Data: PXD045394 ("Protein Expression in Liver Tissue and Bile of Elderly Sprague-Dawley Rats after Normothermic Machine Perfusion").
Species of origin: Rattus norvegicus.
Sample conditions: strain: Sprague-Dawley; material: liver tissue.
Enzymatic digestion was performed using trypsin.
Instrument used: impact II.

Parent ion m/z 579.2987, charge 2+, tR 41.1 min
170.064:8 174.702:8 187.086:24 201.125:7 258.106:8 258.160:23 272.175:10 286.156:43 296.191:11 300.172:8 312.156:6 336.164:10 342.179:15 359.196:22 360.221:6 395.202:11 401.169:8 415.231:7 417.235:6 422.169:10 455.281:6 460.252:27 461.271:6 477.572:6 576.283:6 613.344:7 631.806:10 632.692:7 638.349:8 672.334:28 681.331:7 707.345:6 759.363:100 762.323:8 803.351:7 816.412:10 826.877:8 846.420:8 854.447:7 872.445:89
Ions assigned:
460.25 → y_4
672.33 → y_6
759.36 → y_7
872.45 → y_8
286.16 → b_2
342.18 → y_3-NH3
854.45 → y_8-H2O
258.16 → a_2
201.13 → int(IS)
272.18 → int(WI-CO)
300.17 → int(WI)
401.17 → int(SPDT)
Leading candidate: VWISPDTPSR
P(correct): 90%
Other candidates: n/a
Formula: C52H80N14O16 | Monoisotopic mass: 1156.5877 Da | Precursor error: -4.2 ppm | Explained intensity: 59% | Bonds covered: 4 of 9 | Protein match: Cystathionine beta-synthase (Cbs, P32232) | Taxon: Rattus norvegicus | Precursor neutral mass: 1156.583 Da | Residues the ladder does not order: V1-W2, P5-D6, T7-R10